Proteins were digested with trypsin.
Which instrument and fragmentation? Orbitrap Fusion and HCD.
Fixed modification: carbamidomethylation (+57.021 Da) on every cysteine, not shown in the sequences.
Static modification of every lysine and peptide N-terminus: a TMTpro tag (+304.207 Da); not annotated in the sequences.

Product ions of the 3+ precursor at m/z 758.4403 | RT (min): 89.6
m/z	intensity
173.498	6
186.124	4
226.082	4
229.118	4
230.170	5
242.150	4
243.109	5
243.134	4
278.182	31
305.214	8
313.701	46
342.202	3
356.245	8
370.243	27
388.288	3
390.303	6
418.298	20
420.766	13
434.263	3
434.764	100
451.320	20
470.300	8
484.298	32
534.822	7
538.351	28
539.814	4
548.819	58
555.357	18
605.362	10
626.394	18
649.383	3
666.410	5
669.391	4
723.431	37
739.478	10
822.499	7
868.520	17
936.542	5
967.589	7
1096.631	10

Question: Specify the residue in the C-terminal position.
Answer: Residue: lysine (K).

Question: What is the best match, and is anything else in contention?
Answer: IHALEVELQNVGQSK (0.99)

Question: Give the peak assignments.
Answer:
b5++ 434.764
b7++ 548.819
b3++ 313.701
y4+ 723.431
b6++ 484.298
b2++ 278.182
y2+ 538.351
b4++ 370.243
y1+ 451.320
b1+ 418.298
b3+ 626.394
b2+ 555.357
b5+ 868.520
b7+ 1096.631
b4+ 739.478
b8++ 605.362
whole tag 305.214
y5+ 822.499
b6+ 967.589
a1+ 390.303
y3+ 666.410
y6+ 936.542
int(QN) 243.109
int(LQ) 242.150
int(EV) 229.118
b9++ 669.391
int(LE) 243.134
b7-H2O++ 539.814
y3-NH3+ 649.383
int(LEV) 342.202

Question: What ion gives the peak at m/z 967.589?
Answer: m/z 967.589 is identified as b6+, representing the first 6 residues (IHALEV), charge 1+.

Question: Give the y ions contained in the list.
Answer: y1, y2, y3, y4, y5 and y6.